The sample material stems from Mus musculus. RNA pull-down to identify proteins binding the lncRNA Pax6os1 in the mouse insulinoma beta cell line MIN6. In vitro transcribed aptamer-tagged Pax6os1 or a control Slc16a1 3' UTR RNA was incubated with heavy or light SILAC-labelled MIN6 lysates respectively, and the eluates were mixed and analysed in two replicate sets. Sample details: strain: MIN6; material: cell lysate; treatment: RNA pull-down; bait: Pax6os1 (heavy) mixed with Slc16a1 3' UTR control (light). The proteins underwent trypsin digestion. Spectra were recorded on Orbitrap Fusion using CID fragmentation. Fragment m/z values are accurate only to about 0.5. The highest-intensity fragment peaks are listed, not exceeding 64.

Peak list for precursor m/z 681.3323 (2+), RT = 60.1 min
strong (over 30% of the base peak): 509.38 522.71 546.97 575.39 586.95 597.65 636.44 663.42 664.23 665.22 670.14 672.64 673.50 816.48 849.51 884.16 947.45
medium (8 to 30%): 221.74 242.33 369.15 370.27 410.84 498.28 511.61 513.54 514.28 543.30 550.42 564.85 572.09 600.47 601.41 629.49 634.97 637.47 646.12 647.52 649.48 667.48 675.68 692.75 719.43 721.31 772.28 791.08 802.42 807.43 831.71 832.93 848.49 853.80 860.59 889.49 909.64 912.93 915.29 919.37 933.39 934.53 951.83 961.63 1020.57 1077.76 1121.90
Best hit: SDVLVEYQGEGR[+10.0083] [0.98]
PTMs: a heavy SILAC label on R12 | Formula: C51[13C]6H90N12[15N]4O22 | Error: +0.2 ppm | Intensity explained: 13% | Bond coverage: 5 of 11 | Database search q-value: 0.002 | Protein match: N-acetylglucosamine-6-sulfatase (Gns, Q8BFR4) | Position in protein: 402-413 | Taxon: Mus musculus | Precursor neutral mass: 1360.650 Da
Ions assigned: y2 (242.33), b5 (514.28), precursor-H2O(2+) (672.64), y6 (719.43), y7 (848.49), b8 (934.53), y8 (947.45)